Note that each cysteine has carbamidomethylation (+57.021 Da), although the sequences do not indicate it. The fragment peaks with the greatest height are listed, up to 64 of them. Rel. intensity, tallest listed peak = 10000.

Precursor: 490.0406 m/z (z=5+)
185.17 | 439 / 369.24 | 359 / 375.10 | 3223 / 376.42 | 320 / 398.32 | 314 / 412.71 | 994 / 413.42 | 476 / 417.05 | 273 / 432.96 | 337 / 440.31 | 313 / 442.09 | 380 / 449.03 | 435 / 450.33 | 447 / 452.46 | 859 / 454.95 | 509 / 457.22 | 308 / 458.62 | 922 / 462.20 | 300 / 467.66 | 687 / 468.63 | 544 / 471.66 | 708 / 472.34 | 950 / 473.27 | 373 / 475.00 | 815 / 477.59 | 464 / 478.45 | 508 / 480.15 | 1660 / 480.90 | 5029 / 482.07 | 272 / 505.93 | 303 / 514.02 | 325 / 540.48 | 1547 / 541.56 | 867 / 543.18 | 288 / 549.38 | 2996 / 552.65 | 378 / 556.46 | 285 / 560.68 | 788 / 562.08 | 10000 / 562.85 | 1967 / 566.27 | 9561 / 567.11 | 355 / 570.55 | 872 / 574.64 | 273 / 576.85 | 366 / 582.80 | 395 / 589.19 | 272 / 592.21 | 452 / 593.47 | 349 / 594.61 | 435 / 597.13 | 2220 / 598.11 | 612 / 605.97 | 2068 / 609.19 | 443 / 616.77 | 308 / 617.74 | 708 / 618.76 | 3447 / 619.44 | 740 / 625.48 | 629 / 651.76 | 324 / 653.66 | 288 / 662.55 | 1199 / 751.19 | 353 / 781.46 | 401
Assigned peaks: 452.46 -> y8++; 480.90 -> y9++; 549.38 -> b10++; 597.13 -> b11-H2O++ or b11-NH3++; 605.97 -> b11++; 618.76 -> y11++; 662.55 -> b12++; 781.46 -> b7
Putative peptide: AIVAHCEDNSLIYGGAMHEGK(+8.01)R(+10.01)
Confidence: 0.90
Modifications: a heavy SILAC label on K21 and a heavy SILAC label on R22
Molecular formula: C90[13C]12H162N26[15N]6O33S2
Calculated monoisotopic mass: 2445.1648 Da
Mass error: +0.7 ppm
Share of listed intensity explained: 26%
Source protein: Dihydroorotase (pyrC, P65905)

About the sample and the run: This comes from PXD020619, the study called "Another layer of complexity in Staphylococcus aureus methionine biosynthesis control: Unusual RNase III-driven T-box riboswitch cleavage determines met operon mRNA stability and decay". Sample species: Staphylococcus aureus subsp. aureus str. Newman. Protease: trypsin. Fragmentation | CID. Expect fragment mass errors of up to 0.5 m/z.